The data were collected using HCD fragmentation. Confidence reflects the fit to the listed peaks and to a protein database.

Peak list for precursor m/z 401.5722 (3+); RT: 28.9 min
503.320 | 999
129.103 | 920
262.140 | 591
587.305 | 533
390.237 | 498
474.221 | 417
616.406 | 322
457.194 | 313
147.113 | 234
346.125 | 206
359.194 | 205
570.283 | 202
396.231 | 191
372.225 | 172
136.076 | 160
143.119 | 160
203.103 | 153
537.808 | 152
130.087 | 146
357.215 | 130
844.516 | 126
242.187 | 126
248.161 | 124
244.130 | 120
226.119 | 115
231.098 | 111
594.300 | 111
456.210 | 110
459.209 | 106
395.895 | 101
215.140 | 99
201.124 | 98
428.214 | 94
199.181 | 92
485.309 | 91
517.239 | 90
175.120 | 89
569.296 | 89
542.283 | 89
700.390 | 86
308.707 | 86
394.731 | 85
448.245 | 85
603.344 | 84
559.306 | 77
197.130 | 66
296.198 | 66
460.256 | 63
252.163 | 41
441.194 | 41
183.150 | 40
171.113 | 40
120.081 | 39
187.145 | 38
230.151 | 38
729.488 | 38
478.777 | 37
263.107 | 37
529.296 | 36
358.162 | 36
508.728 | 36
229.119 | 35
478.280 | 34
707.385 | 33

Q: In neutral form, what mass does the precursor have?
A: The calculation (m/z − 1.00728) × 3 returns 1201.695 Da.

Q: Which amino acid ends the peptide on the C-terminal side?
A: Lysine (K).

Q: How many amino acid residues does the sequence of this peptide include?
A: The peptide has 10 residues.

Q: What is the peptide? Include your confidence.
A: KTEDIIIKDK (confidence 99%)

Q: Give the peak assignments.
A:
y1: 147.11
y2: 262.14
y3: 390.24
y4: 503.32
y4(2+): 252.16
y5: 616.41
y5(2+): 308.71
y6: 729.49
y7: 844.52
y9(2+): 537.81
b2: 230.15
b3: 359.19
b4: 474.22
b5: 587.31
b6: 700.39
y1-18: 129.10
y1-17: 130.09
y2-18: 244.13
y3-18: 372.23
y4-18: 485.31
y8-18(2+): 478.28
y9-17(2+): 529.30
b4-18: 456.21
b4-17: 457.19
b5-18: 569.30
b5-17: 570.28
parent-17(3+): 395.90
int DI-28: 201.12
int TE-28: 203.10
int DI: 229.12
int TE: 231.10
int IK: 242.19
int TED: 346.13
int IKD: 357.22
int EDI: 358.16
int TEDI: 459.21
y8-18(2+)+i: 478.78

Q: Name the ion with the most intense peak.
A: For m/z 503.320, the assignment is y4: the last 4 residues (IKDK), charge 1+.